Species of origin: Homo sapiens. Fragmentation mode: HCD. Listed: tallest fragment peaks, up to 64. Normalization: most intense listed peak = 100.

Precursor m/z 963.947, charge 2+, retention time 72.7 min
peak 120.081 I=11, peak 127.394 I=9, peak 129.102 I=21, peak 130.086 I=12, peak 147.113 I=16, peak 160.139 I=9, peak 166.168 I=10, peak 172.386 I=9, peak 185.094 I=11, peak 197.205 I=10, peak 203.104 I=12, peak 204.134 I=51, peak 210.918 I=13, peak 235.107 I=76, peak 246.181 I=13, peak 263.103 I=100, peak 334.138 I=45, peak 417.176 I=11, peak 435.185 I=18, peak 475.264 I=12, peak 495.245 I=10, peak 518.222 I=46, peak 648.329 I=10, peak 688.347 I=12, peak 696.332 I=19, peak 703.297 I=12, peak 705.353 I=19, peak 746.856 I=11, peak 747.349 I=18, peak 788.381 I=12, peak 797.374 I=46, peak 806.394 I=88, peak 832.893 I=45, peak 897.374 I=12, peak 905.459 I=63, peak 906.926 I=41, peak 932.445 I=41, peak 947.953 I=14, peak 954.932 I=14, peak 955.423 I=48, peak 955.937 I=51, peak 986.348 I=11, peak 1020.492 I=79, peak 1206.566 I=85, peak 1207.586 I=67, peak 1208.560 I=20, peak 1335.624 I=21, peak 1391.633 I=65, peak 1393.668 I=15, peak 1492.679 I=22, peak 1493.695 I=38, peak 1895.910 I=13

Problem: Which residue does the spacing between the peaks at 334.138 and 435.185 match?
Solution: The gap is 101.047, which matches threonine (T), residue mass 101.048.

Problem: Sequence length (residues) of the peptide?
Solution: Residue count: 17.

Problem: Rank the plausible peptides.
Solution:
1. DFATTGQWDVTTERDGK (confidence 99%)

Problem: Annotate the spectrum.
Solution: {"b2": 263.10, "y7": 806.39, "y10": 1206.57, "y9": 1020.49, "a2": 235.11, "y12": 1391.63, "y8": 905.46, "y2": 204.13, "parent-NH3^2": 955.42, "y14^2": 797.37, "b5-H2O": 518.22, "y15^2": 832.89, "b3": 334.14, "y13 isotope": 1493.70, "y13": 1492.68, "y1-H2O": 129.10, "y6": 705.35, "y12^2": 696.33, "b4": 435.19, "y1": 147.11, "parent-H2O^2": 954.93, "y4": 475.26, "b7-H2O": 703.30, "internal TT": 203.10, "y1-NH3": 130.09, "y7-H2O": 788.38, "Imm-F": 120.08, "b4-H2O": 417.18, "y13^2": 746.86}

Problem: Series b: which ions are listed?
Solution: b2, b3 and b4.

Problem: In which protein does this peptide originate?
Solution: Flavin-containing monooxygenase 3 (FMO3, P31513), residues 118 to 134.

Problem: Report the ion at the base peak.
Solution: mz=263.103; ion=b2; description=the first 2 residues (DF), charge 1+

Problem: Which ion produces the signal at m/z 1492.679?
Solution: Identity of m/z 1492.679: y13 - the last 13 residues (TGQWDVTTERDGK), charge 1+.